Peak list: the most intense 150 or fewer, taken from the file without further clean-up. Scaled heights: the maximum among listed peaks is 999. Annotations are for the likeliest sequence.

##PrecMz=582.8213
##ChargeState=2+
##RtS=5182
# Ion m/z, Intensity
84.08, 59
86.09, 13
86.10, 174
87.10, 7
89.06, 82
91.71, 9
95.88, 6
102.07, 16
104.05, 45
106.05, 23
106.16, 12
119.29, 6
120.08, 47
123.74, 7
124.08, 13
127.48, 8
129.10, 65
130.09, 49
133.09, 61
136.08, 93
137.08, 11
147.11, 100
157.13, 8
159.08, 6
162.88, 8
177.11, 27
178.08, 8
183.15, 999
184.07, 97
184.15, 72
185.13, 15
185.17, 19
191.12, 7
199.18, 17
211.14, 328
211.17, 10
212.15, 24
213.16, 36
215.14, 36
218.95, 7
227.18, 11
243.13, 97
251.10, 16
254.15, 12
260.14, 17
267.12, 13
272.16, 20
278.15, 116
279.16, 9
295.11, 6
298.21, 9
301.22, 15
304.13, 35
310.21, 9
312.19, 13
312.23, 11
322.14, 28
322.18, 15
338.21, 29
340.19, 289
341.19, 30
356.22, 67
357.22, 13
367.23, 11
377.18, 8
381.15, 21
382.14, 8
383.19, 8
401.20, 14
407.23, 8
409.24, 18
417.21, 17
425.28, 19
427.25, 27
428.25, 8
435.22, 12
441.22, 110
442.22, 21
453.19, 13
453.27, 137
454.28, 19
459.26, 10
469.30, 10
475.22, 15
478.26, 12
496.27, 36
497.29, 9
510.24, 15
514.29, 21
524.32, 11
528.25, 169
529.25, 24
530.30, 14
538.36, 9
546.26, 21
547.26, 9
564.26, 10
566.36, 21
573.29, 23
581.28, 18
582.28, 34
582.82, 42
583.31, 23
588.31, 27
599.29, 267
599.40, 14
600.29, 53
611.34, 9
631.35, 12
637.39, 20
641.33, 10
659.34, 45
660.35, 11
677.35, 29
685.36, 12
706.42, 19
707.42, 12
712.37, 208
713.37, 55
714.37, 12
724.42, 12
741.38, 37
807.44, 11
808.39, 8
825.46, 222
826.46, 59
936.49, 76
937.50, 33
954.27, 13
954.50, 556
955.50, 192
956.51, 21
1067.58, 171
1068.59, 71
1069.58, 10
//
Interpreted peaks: 84.08 -> K-NH3 immonium, 86.10 -> L/I immonium, 87.10 -> L/I immonium 13C, 104.05 -> M immonium, 129.10 -> y_1-H2O, 130.09 -> y_1-NH3, 136.08 -> Y immonium, 137.08 -> Y immonium 13C, 147.11 -> y_1, 157.13 -> int(IA-CO), 159.08 -> int(AS), 183.15 -> a_2, 184.15 -> a_2 13C, 185.13 -> int(IA), 199.18 -> int(LI-CO), 211.14 -> b_2, 212.15 -> b_2 13C, 215.14 -> int(IE-CO), 227.18 -> int(LI), 243.13 -> int(IE), 251.10 -> int(SY), 254.15 -> int(IAS-H2O), 260.14 -> y_2-H2O, 267.12 -> int(YM-CO), 272.16 -> int(IAS), 278.15 -> y_2, 279.16 -> y_2 13C, 295.11 -> int(YM), 298.21 -> int(LIA), 304.13 -> int(ASY-H2O), 312.19 -> a_3, 322.14 -> int(ASY), 322.18 -> b_3-H2O, 338.21 -> int(IEL-H2O), 340.19 -> b_3, 341.19 -> b_3 13C, 356.22 -> int(IEL), 357.22 -> int(IEL) 13C, 382.14 -> int(SYM), 425.28 -> a_4, 427.25 -> int(ELIA), 428.25 -> int(ELIA) 13C, 435.22 -> int(IASY), 441.22 -> y_3, 442.22 -> y_3 13C, 453.27 -> b_4, 454.28 -> b_4 13C, 469.30 -> int(IELI), 510.24 -> y_4-H2O, 528.25 -> y_4, 529.25 -> y_4 13C, 538.36 -> a_5, 566.36 -> b_5, 582.82 -> parent²⁺, 599.29 -> y_5, 600.29 -> y_5 13C, 637.39 -> b_6, 706.42 -> b_7-H2O, 707.42 -> b_7-H2O 13C, 712.37 -> y_6, 713.37 -> y_6 13C, 714.37 -> y_6 13C2, 724.42 -> b_7, 807.44 -> y_7-H2O, 825.46 -> y_7, 826.46 -> y_7 13C, 936.49 -> y_8-H2O, 954.50 -> y_8, 955.50 -> y_8 13C, 956.51 -> y_8 13C2, 1067.58 -> y_9, 1068.59 -> y_9 13C, 1069.58 -> y_9 13C2
Likeliest peptide: PIELIASYMK
Confidence: 99%
PTMs: none
Formula: C54H89N11O15S
Monoisotopic mass: 1163.6260 Da
Precursor mass error: +1.7 ppm
Bonds covered: 9 of 9
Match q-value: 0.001
Taxon: Segatella baroniae
Termini: one end was not made by the enzyme
Order not fixed by the main ion series: none

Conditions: The origin of the sample is Segatella baroniae B14. Conditions of this sample: strain: B14; material: cells; medium: M2-B. Digest: trypsin. These are HCD spectra acquired on Q Exactive HF.